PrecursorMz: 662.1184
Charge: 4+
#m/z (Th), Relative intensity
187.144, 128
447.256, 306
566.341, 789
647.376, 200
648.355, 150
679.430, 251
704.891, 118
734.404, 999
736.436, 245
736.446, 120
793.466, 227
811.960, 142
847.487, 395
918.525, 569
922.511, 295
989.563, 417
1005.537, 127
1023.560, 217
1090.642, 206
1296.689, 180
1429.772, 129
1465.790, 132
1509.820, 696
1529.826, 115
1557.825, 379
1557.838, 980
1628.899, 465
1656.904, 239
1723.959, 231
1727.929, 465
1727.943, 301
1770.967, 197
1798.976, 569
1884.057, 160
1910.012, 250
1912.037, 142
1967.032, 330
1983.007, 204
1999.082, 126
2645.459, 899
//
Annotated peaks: no assignments
ID: unknown
Measured neutral mass: 2644.444 Da

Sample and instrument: Taxonomy: Arabidopsis thaliana. Proteins were digested with trypsin. Note that the instrument was Q Exactive HF. Peaks come from MaxQuant's processed lists, in which most multiply charged fragments are given as 1+.